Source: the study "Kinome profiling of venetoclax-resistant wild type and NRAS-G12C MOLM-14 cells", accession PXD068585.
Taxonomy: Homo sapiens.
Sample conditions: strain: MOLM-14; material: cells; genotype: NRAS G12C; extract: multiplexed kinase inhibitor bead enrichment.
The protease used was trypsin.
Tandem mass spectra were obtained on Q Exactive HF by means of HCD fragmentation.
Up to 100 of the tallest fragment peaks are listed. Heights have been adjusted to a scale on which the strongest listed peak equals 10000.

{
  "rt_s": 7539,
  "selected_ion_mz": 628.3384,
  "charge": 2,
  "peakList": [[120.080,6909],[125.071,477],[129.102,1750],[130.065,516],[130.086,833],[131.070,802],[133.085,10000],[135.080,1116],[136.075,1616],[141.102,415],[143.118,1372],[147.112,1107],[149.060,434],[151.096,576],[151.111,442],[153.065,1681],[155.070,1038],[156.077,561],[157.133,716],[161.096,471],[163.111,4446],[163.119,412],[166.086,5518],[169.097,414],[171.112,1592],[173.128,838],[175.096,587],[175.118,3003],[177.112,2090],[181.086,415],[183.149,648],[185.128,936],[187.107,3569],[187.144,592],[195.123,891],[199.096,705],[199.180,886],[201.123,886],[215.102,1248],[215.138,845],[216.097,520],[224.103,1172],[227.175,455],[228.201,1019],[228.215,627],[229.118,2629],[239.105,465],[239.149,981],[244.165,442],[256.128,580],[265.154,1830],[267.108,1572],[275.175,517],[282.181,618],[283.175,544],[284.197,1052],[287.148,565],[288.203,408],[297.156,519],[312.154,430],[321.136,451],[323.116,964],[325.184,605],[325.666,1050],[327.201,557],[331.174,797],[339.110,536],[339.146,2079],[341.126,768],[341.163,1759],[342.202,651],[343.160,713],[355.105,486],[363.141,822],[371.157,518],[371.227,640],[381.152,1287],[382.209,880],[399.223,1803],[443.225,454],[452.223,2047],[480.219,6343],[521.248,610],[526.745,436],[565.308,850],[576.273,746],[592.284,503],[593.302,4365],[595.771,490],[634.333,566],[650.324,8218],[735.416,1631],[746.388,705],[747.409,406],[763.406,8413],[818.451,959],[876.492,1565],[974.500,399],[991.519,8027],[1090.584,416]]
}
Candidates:
  HENVIGLLDVF [firm]
PTMs: none | Elemental formula: C58H90N14O17 | Precursor error: +1.1 ppm | Explained intensity: 56% | Measured neutral mass: 1254.662 Da
Fragment assignments:
763.406 → b7
650.324 → b6
991.519 → b9
120.080 → immonium F
480.219 → b4
166.086 → y1
593.302 → b5
187.107 → int. DV-28
229.118 → int. LD
452.223 → a4
265.154 → y2
399.223 → int. GLLD
735.416 → a7
171.112 → int. IG
267.108 → b2
876.492 → b8
143.118 → int. IG-28
381.152 → b3
215.102 → int. DV
284.197 → int. IGL
325.666 → b6(2+)
201.123 → int. LD-28
199.180 → int. LL-28
382.209 → b7(2+)
565.308 → a5
363.141 → b3-18
576.273 → b5-17
343.160 → int. ENV
746.388 → b7-17
342.202 → int. LLD
327.201 → int. NVI
297.156 → b5(2+)
227.175 → int. LL
1090.584 → b10
974.500 → b9-17